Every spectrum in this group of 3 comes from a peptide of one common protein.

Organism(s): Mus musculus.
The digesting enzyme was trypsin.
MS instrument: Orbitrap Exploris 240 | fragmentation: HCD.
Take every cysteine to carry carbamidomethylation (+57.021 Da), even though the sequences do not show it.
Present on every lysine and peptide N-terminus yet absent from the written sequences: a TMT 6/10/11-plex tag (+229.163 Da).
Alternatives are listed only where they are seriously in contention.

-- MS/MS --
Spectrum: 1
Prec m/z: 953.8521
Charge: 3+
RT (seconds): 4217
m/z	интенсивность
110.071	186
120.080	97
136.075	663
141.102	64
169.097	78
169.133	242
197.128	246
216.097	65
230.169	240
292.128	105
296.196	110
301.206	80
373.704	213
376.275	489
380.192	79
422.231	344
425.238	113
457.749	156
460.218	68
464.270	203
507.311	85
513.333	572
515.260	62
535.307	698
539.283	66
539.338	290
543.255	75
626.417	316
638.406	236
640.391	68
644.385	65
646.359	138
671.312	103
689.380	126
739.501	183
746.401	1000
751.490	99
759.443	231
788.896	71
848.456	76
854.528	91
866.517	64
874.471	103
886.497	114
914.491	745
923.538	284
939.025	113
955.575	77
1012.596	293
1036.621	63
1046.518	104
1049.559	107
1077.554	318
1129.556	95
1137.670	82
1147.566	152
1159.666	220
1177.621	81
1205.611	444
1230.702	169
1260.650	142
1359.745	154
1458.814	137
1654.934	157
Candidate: AYAPGGPAYQPVVEAFGTDILHK
Certainty: secure
Marked peaks: 110.071 is Imm-H | 120.080 is Imm-F | 136.075 is Imm-Y | 141.102 is int. AP-CO | 169.097 is int. AP | 169.133 is int. PV-CO | 197.128 is int. PV | 230.169 is whole tag | 292.128 is int. YQ | 296.196 is int. PVV | 301.206 is b1 | 376.275 is y1 | 380.192 is int. PGGPA | 425.238 is int. PVVE | 460.218 is int. PAYQ | 464.270 is b2 | 507.311 is a3 | 513.333 is y2 | 535.307 is b3 | 543.255 is int. PGGPAY | 626.417 is y3 | 689.380 is b5 | 739.501 is y4 | 746.401 is b6 | 854.528 is y5 | 886.497 is a8 | 914.491 is b8 | 955.575 is y6 | 1012.596 is y7 | 1049.559 is a9 | 1077.554 is b9 | 1159.666 is y8 | 1177.621 is a10 | 1205.611 is b10 | 1230.702 is y9 | 1359.745 is y10 | 1458.814 is y11 | 1654.934 is y13

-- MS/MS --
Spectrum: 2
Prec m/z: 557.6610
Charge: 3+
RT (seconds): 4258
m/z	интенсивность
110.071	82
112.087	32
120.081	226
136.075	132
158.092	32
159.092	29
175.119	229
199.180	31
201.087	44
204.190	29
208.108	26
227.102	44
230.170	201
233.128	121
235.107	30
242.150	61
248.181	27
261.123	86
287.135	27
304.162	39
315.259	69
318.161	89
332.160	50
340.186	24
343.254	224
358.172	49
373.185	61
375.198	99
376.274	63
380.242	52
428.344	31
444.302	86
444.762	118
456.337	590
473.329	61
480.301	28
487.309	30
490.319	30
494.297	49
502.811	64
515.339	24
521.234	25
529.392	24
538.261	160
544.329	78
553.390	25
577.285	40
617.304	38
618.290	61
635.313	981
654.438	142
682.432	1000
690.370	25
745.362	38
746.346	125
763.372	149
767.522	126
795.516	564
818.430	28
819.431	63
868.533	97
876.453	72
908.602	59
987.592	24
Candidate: LLPELLQPYAER
Certainty: secure
Marked peaks: 112.087 is Imm-R-NH3 | 136.075 is Imm-Y | 158.092 is y1-NH3 | 175.119 is y1 | 201.087 is int. AE | 227.102 is int. PE | 230.170 is whole tag | 235.107 is int. YA | 242.150 is int. LQ | 261.123 is y4-NH3(2+) | 287.135 is y2-NH3 | 304.162 is y2 | 315.259 is a1 | 318.161 is y5(2+) | 332.160 is int. PYA | 340.186 is int. LPE | 343.254 is b1 | 358.172 is y3-NH3 | 373.185 is y6-H2O(2+) | 375.198 is y3 | 428.344 is a2 | 456.337 is b2 | 521.234 is y4-NH3 | 538.261 is y4 | 553.390 is b3 | 617.304 is y5-H2O | 618.290 is y5-NH3 | 635.313 is y5 | 654.438 is a4 | 682.432 is b4 | 745.362 is y6-H2O | 746.346 is y6-NH3 | 763.372 is y6 | 767.522 is a5 | 795.516 is b5 | 876.453 is y7 | 908.602 is b6

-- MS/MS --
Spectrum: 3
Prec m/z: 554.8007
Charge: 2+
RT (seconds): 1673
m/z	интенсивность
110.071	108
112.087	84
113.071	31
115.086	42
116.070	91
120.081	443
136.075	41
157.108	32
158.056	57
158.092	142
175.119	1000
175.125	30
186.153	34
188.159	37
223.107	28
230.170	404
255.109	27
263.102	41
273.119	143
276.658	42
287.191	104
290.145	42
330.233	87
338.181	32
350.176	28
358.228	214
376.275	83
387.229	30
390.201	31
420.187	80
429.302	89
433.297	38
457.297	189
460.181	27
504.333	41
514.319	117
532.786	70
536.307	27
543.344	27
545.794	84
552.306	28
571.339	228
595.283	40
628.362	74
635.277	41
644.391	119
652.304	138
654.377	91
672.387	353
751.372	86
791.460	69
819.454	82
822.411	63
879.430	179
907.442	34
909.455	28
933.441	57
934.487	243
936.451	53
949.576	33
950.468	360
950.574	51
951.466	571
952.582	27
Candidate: GAVGGTFDR
Certainty: secure
Marked peaks: 112.087 is Imm-R-NH3 | 120.081 is Imm-F | 157.108 is y1-H2O | 158.092 is y1-NH3 | 175.119 is y1 | 230.170 is whole tag | 263.102 is int. FD | 273.119 is y2-NH3 | 287.191 is b1 | 290.145 is y2 | 330.233 is a2 | 358.228 is b2 | 420.187 is y3-NH3 | 429.302 is a3 | 457.297 is b3 | 514.319 is b4 | 543.344 is a5 | 545.794 is p-H2O(2+) | 571.339 is b5 | 595.283 is y5 | 635.277 is y6-NH3 | 644.391 is a6 | 652.304 is y6 | 654.377 is b6-H2O | 672.387 is b6 | 751.372 is y7 | 791.460 is a7 | 819.454 is b7 | 822.411 is y8 | 934.487 is b8

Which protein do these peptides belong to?
Bifunctional coenzyme A synthase (Coasy, Q9DBL7).

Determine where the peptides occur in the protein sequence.
GAVGGTFDR (193-201), LLPELLQPYAER (235-246), AYAPGGPAYQPVVEAFGTDILHK (394-416).

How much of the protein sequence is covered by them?
Of the 563 residues in the protein, the peptides cover 44, or 8%.